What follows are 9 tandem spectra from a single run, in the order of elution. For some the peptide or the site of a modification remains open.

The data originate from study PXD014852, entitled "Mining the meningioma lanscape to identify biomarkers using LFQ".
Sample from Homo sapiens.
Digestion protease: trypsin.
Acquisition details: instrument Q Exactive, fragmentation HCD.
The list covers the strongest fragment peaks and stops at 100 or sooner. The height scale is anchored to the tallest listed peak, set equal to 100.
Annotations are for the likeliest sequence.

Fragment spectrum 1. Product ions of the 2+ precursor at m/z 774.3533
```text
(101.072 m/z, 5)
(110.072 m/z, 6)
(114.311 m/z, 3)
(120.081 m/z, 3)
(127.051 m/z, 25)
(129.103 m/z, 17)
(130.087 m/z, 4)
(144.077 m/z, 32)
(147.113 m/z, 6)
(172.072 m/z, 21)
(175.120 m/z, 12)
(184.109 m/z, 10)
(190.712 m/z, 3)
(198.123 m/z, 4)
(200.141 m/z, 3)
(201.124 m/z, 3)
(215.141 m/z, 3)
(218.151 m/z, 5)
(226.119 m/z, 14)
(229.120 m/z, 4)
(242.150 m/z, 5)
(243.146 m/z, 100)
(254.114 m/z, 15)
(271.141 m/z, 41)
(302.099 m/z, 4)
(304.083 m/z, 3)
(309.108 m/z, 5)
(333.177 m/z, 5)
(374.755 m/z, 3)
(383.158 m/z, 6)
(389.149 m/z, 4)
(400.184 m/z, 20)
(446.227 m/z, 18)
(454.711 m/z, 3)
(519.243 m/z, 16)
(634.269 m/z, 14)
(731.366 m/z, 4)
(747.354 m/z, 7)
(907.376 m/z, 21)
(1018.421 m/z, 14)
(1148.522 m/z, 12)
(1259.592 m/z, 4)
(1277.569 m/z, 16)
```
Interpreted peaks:
ion	m/z
a2	243.146
b2	271.141
a1	144.077
b1	172.072
b3	400.184
y1-H2O	129.103
y11	1277.569
y5	519.243
b2-NH3	254.114
y9-NH3	1018.421
y6	634.269
y10	1148.522
y7	747.354
y1	147.113
b3-NH3	383.158
y2	218.151
imm Q	101.072
y3	333.177
internal LQ	242.150
internal VE	229.120
internal C[+57.0215]LD	389.149
y1-NH3	130.087
internal DAD	302.099
y2-NH3	201.124
y2-H2O	200.141
Possible sequences:
- [+57.0215]-NVELQC[+57.0215]LDADDAK [0.80]

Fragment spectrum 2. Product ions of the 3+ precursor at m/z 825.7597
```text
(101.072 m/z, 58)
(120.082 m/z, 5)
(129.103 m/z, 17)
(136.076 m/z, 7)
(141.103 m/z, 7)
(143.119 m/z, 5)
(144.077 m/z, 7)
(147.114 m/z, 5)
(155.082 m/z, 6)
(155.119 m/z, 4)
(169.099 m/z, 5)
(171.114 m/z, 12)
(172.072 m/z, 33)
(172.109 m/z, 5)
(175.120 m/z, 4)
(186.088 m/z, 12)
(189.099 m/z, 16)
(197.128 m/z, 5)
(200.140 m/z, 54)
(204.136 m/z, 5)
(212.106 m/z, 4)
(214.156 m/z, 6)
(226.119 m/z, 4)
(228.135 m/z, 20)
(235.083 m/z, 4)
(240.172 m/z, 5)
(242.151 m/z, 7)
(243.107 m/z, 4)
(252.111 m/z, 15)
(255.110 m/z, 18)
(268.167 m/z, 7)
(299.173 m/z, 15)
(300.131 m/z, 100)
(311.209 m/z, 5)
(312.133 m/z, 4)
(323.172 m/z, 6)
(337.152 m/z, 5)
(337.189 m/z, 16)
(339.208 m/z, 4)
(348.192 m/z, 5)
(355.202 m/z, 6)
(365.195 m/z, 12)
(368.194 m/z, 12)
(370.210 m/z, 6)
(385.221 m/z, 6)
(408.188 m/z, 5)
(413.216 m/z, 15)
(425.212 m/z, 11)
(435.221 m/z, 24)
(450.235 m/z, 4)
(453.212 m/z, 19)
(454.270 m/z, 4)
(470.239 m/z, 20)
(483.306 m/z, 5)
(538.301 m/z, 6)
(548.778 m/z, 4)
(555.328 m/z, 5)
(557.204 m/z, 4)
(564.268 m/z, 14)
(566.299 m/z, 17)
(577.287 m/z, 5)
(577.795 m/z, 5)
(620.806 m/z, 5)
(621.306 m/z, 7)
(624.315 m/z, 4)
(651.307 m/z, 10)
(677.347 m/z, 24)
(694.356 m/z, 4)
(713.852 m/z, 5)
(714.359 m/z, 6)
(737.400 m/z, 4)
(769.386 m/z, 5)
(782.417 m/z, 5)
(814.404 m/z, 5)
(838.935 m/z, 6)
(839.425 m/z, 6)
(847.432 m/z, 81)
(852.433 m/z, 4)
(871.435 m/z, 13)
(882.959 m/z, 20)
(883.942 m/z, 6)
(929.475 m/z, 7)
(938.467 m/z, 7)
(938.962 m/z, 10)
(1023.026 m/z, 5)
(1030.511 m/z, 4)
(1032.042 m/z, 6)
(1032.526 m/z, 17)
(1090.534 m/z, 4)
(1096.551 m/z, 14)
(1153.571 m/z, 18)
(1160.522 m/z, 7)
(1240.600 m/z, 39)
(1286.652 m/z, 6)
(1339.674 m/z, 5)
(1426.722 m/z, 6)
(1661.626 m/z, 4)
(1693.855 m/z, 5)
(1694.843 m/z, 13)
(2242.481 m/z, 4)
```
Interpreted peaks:
ion	m/z
b3	300.131
y18++	847.432
imm Q	101.072
y13	1240.600
b2	172.072
y5	435.221
y7	677.347
y19++	882.959
b5	470.239
b5-NH3	453.212
y12	1153.571
b6-NH3	566.299
y1-H2O	129.103
b4	413.216
internal GQI	299.173
y6	564.268
y11	1096.551
y9	871.435
internal GQ	186.088
internal IG	171.114
y20-NH3++ isotope	938.962
internal QI	242.151
internal PGL	268.167
a2	144.077
y13++ isotope	621.306
y20-NH3++	938.467
internal AP-CO	141.103
internal GLQA	370.210
internal PG	155.082
internal PGLS	355.202
y18-NH3++	838.935
y15	1426.722
internal QI-CO	214.156
y15++ isotope	714.359
a4	385.221
y22++	1032.042
y14	1339.674
y2	204.136
y8	814.404
b8	782.417
y4	348.192
y12++	577.287
internal IG-CO	143.119
y1	147.114
y13++	620.806
internal AP	169.099
y18	1693.855
y22-H2O++	1023.026
y15++	713.852
internal PQ	226.119
internal APGL	339.208
y11++	548.778
b7-NH3	694.356
internal PGLSV	454.270
Possible sequences:
- [+57.0215]-GGQIGLQAPGLSVSGPQGHLESGSGK [0.70]

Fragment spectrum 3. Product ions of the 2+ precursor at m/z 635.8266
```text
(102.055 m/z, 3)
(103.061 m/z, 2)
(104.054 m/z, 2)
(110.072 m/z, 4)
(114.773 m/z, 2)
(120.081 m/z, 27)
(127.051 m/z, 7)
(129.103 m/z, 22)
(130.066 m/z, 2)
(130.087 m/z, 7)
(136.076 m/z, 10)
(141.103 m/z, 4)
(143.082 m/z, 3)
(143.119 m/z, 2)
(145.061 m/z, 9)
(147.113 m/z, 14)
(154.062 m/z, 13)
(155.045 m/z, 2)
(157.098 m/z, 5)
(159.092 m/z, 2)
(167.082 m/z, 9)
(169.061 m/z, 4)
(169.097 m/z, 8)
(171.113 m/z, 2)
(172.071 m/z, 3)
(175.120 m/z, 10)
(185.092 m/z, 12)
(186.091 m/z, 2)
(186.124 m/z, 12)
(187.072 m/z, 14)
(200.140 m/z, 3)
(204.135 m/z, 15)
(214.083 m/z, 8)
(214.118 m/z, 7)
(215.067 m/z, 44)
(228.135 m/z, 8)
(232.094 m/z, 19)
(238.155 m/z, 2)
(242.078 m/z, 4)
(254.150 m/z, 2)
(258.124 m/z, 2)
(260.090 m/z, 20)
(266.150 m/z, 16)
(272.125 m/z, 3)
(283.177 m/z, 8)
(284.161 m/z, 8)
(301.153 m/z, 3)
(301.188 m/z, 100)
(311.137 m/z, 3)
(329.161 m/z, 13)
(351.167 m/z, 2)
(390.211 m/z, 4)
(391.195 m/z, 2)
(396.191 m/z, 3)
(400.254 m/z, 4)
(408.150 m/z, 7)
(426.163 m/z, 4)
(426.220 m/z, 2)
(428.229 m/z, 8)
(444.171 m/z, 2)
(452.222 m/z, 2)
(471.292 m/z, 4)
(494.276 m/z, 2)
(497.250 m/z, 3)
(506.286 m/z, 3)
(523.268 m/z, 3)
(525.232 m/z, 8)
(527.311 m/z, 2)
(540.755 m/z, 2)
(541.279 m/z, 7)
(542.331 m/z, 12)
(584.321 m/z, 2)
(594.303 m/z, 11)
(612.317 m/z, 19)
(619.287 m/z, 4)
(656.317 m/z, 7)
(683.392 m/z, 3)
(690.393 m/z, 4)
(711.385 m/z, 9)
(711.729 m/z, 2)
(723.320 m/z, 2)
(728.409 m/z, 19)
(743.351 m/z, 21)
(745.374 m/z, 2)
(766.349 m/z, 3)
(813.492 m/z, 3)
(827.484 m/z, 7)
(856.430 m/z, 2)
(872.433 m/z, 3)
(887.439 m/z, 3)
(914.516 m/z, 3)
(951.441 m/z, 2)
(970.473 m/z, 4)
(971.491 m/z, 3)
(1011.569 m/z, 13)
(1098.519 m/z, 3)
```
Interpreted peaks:
ion	m/z
y3	301.188
y1-H2O	129.103
b2	260.090
internal PSVWAA	612.317
a2	232.094
y7	728.409
y2	204.135
y1	147.113
y10	1011.569
internal WAA	329.161
y2-H2O	186.124
y6	542.331
a1	145.061
y7-NH3	711.385
y3-NH3	284.161
internal VWAA	428.229
y3-H2O	283.177
b5-H2O	525.232
y8	827.484
y1-NH3	130.087
y11-NH3++	541.279
b9	970.473
y5	471.292
y4	400.254
b4-H2O	426.163
b2-H2O	242.078
internal SPS	272.125
y9	914.516
y10++	506.286
imm W	159.092
internal VPG	254.150
b4	444.171
Possible sequences:
- [+57.0215]-DSPSVWAAVPGK [0.70]

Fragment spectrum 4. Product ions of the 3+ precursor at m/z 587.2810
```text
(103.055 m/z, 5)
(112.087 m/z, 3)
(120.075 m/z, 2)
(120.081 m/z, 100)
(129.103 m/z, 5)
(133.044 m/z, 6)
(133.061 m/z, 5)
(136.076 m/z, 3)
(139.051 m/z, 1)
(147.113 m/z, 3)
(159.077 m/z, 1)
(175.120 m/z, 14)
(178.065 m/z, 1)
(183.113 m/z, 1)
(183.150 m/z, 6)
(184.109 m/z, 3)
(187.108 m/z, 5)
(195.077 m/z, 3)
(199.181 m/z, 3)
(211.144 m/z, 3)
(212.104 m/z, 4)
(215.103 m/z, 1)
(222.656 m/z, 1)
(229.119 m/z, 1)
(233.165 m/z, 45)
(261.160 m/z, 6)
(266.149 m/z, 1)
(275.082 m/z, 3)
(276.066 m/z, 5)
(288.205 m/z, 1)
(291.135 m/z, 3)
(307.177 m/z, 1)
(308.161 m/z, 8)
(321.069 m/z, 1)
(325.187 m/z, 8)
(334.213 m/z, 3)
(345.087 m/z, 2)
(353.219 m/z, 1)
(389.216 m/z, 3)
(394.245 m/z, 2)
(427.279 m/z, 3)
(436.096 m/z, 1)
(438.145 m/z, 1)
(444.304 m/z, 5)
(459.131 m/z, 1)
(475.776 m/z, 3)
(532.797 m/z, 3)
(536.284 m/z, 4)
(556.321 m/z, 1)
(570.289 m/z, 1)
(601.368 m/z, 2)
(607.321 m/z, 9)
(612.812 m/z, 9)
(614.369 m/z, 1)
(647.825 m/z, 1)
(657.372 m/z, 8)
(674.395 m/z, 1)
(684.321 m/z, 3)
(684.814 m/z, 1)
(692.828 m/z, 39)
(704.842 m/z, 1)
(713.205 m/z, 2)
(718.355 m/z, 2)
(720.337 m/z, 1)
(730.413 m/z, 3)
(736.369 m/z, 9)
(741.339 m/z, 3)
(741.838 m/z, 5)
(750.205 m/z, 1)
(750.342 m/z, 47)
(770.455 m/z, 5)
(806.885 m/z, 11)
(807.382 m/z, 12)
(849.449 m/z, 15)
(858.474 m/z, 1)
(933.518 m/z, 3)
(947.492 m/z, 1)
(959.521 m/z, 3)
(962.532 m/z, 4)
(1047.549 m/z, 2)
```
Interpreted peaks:
ion	m/z
imm F	120.081
y11++	750.342
a2	233.165
y10++	692.828
y1	175.120
y12++ isotope	807.382
y12++	806.885
y9++	612.812
y5-NH3	657.372
b2	261.160
imm C(cam)	133.044
y11-H2O++ isotope	741.838
internal DC[+57.0215]	276.066
y6-NH3	770.455
y3	444.304
y8++	532.797
y7++	475.776
y11-H2O++	741.339
internal C[+57.0215]N	275.082
y10-NH3++	684.321
y3-NH3	427.279
imm Y	136.076
imm R-NH3	112.087
y7-NH3	933.518
y6++	394.245
y4-NH3	556.321
y5	674.395
internal DC[+57.0215]C[+57.0215]	436.096
internal C[+57.0215]C[+57.0215]	321.069
internal C[+57.0215]NY	438.145
internal LD	229.119
y3++	222.656
Possible sequences:
- FLDC[+57.0215]C[+57.0215]NYITELRR [0.99]
Molecular formula: C75H118N22O23S2
Precursor error: +1.7 ppm
Explained intensity: 70%
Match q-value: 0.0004
Species: Homo sapiens

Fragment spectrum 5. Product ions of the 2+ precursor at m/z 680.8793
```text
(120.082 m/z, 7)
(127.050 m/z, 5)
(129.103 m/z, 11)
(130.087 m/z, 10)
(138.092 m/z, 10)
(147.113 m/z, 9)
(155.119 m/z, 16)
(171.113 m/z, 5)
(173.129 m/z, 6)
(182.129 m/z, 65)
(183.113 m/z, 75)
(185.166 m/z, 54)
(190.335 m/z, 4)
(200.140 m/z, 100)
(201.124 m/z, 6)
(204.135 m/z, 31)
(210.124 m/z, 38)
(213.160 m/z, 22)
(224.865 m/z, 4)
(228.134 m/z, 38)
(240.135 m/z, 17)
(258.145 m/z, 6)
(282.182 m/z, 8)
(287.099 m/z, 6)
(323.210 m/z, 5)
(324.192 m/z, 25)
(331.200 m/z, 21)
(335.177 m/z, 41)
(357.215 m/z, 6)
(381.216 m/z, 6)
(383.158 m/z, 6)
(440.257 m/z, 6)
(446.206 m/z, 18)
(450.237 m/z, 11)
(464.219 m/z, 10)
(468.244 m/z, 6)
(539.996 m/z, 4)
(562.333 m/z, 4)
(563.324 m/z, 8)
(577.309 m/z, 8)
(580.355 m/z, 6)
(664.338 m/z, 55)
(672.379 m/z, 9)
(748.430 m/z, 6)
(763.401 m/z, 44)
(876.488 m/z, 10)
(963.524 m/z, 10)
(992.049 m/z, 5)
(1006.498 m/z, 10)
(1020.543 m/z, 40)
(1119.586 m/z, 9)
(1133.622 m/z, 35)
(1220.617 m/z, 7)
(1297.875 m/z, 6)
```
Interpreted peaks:
ion	m/z
a2	200.140
internal SL-H2O	183.113
y6	664.338
internal VL-CO	185.166
y7	763.401
y3	335.177
y10	1020.543
b2	228.134
b2-H2O	210.124
y11	1133.622
y2	204.135
b3-NH3	324.192
internal VL	213.160
y4-H2O	446.206
internal LGS-H2O	240.135
y1-H2O	129.103
y9	963.524
y8	876.488
y4	464.219
y1-NH3	130.087
y1	147.113
y5	577.309
internal SL	201.124
b6-H2O	580.355
b4-NH3	381.216
internal VLGS	357.215
internal SL-CO	173.129
internal LGS	258.145
b5-NH3	468.244
b3-H2O	323.210
internal LG	171.113
Possible sequences:
- QVLGSLVSLEMGK [0.99]
Molecular formula: C59H105N15O19S
Precursor error: +0.6 ppm
Explained intensity: 76%
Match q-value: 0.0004
Species: Homo sapiens

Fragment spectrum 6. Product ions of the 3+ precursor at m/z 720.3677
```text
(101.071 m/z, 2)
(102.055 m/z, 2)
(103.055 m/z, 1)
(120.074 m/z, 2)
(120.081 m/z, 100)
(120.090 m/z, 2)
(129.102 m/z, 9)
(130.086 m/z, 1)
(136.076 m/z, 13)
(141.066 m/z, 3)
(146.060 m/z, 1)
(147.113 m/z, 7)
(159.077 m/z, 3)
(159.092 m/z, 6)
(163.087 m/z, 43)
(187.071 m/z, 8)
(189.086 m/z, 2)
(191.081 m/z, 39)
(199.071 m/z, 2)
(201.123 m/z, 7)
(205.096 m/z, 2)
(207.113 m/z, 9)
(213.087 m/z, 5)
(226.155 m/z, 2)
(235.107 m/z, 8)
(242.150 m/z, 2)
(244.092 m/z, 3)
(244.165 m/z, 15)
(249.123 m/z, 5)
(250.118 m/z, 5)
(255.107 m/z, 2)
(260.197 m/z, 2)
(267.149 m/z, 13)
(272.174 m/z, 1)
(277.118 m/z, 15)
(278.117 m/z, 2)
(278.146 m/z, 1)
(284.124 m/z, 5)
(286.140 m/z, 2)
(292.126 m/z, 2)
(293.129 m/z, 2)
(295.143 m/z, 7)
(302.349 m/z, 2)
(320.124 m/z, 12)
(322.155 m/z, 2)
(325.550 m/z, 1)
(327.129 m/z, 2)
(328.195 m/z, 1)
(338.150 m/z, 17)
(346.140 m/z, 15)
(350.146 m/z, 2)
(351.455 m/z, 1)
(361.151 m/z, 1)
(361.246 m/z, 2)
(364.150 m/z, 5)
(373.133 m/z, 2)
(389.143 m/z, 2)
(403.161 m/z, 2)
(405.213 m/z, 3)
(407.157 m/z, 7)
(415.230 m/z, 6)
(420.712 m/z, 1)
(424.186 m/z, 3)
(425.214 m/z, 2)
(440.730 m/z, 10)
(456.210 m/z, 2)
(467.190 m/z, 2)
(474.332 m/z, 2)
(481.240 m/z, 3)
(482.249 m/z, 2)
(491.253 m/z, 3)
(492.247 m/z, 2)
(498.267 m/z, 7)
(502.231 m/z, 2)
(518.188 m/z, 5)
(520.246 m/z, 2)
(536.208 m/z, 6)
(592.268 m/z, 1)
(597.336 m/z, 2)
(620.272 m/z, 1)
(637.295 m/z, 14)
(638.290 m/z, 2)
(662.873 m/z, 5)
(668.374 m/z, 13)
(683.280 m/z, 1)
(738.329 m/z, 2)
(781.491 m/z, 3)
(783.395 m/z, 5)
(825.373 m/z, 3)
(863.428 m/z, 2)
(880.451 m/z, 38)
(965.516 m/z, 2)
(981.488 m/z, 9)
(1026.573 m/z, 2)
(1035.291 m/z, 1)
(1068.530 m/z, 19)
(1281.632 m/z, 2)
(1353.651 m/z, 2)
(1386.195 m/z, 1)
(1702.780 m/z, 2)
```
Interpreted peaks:
ion	m/z
imm Y	136.076
y1-H2O	129.102
b2	187.071
y1	147.113
imm W	159.092
y11++	662.873
b5-H2O	518.188
b3	244.092
a2	159.077
y6	781.491
y8	1026.573
imm Q	101.071
imm E	102.055
y3	361.246
y4	474.332
b4	373.133
y2	260.197
y1-NH3	130.086
Possible sequences:
- ADGEYWLGLQNMH[+57.0215]LLTLK [0.40]

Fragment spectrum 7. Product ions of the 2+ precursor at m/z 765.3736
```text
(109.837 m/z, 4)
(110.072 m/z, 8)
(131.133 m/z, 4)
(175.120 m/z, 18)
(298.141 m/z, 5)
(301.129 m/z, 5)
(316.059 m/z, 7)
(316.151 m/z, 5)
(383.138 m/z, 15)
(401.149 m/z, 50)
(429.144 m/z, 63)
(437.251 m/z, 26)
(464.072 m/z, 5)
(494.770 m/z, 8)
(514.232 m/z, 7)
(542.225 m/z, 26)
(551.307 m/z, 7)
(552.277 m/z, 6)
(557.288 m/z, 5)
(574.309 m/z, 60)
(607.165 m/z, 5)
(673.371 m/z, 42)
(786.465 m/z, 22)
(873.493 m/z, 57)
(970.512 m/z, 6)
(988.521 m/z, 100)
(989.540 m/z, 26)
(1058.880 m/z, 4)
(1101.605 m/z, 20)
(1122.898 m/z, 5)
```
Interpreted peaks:
ion	m/z
y8	988.521
b4	429.144
y4	574.309
y7	873.493
a4	401.149
y5	673.371
y3	437.251
b5	542.225
y6	786.465
y9	1101.605
y1	175.120
imm H	110.072
a5	514.232
b3	316.059
y9++	551.307
y8-H2O	970.512
y4-NH3	557.288
internal IDS-H2O	298.141
internal IDS	316.151
internal HY	301.129
Possible sequences:
- C[+39.9949]DGLIDSLVHYVR [0.70]

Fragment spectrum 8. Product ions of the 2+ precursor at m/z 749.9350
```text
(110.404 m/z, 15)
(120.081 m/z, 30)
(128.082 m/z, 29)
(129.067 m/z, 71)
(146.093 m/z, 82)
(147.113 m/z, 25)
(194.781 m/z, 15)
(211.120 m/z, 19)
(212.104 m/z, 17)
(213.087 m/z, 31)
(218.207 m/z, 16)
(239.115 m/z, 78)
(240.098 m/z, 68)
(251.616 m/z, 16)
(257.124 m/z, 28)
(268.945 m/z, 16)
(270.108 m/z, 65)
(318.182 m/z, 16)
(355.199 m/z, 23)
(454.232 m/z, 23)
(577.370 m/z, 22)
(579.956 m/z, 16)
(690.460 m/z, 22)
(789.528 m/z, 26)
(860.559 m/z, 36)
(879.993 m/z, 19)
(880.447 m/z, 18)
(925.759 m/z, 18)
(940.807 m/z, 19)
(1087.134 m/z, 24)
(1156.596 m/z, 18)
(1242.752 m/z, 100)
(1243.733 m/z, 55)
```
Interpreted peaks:
ion	m/z
y12	1242.752
b2-H2O	239.115
b2-NH3	240.098
internal PDG	270.108
y8	860.559
internal PD	213.087
imm F	120.081
b2	257.124
y7	789.528
y1	147.113
internal PDGLA	454.232
y5	577.370
y6	690.460
internal GIF	318.182
Possible sequences:
- QQPDGLAVLGIFLK [0.90]
Molecular formula: C70H115N17O19
Precursor error: -0.0 ppm
Explained intensity: 53%
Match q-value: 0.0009
Species: Homo sapiens

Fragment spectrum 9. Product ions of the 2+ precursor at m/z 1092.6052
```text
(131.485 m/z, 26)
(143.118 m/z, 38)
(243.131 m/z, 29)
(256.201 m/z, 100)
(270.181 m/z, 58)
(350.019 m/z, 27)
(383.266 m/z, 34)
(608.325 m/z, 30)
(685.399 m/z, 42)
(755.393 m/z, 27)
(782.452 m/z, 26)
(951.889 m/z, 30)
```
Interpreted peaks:
ion	m/z
b2	270.181
y6	685.399
b3	383.266
b7	782.452
Possible sequences:
- [+43.0058]-LLLEAQAATGFLLDPVKGER [0.35]